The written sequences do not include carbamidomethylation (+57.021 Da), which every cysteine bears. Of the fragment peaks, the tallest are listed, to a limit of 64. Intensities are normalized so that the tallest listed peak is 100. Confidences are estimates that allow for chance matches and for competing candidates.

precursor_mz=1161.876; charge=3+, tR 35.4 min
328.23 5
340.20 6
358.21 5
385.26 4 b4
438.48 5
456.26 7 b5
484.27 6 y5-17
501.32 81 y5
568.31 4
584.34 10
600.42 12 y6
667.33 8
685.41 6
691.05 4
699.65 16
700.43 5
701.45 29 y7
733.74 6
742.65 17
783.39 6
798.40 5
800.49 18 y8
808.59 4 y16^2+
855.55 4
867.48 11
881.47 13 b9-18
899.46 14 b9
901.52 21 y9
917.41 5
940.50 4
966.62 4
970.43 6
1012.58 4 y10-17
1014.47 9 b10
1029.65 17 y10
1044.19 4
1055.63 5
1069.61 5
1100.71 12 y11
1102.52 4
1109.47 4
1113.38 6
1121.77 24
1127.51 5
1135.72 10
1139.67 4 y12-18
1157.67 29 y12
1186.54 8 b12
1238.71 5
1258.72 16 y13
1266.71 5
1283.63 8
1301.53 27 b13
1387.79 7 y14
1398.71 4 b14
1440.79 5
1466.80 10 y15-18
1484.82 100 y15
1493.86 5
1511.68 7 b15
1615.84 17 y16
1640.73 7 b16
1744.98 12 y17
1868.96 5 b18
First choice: EALAADDNVDGDDPIEVEMPETGAQTVTVPGTAR, 99%
Molecular formula: C144H231N39O59S | Calculated monoisotopic mass: 3482.5995 Da | Explained intensity: 68% | Neutral mass: 3482.606 Da | Residues whose order the peaks leave open: E1-A4, D6-V9, G11-D12, P30-R34

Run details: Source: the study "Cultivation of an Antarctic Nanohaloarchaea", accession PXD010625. Experimental condition: run type: fraction series; organism: Candidatus Nanohaloarchaeum antarcticus with Halorubrum lacusprofundi (enrichment co-culture); material: cells (whole cell protein extract); extract: SDS-PAGE gel slice, in-gel trypsin digest; fraction: gel slice 52-95 kDa. Digestion: trypsin. Data acquired on Orbitrap Fusion Lumos. MS2 resolution: low (0.5 m/z tolerance).